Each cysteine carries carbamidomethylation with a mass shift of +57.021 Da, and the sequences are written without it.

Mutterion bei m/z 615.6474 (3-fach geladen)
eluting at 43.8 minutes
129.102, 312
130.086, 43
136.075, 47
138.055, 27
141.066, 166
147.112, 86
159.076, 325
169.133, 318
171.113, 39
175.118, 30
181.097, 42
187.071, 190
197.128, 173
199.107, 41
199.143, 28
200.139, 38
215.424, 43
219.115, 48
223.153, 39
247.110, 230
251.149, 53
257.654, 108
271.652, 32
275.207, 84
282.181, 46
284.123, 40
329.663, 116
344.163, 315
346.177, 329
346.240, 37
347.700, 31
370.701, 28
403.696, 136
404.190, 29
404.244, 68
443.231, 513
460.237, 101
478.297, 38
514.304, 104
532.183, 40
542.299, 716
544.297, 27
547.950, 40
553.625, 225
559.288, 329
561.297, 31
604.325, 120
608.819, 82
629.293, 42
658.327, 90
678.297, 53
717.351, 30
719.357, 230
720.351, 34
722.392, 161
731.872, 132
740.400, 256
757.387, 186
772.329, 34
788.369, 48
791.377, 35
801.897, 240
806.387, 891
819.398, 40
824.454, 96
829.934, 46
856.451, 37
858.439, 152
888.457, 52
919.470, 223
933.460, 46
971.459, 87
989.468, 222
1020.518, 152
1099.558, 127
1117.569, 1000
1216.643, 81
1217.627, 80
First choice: GEPVM(+15.99)VVPTISDEEAKK
Certainty: 99%
Not ruled out: none found
Modifications: oxidation on M5; Formula: C79H133N19O29S; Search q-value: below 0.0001; Organism: Nasonia vitripennis; Precursor neutral mass: 1843.920 Da; Order taken from the database: G1-E2, M5-V6
Matched peaks:
129.102 y1-18
130.086 y1-17
147.112 y1
159.076 a2
169.133 internal-PV-28
171.113 internal-PT-28
181.097 internal-PT-18
187.071 b2
197.128 internal-PV
199.107 internal-PT
199.143 internal-VV
200.139 internal-AK
219.115 internal-VM(+15.99)-28
247.110 internal-VM(+15.99)
275.207 y2
284.123 b3
344.163 internal-PVM(+15.99)
346.177 internal-VM(+15.99)V
346.240 y3
403.696 y7^2+
443.231 internal-PVM(+15.99)V
460.237 y8^2+
542.299 internal-PVM(+15.99)VV
553.625 y15^3+
559.288 y10^2+
604.325 y5
608.819 y11^2+
629.293 b6
719.357 y6
731.872 y13^2+
788.369 y7-18
806.387 y7
829.934 y15^2+
919.470 y8
1020.518 y9
1099.558 y10-18
1117.569 y10
1216.643 y11

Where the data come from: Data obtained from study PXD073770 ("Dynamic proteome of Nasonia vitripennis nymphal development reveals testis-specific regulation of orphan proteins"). The biological material was derived from Nasonia vitripennis. Enzyme: trypsin. Analysis was carried out on Q Exactive HF.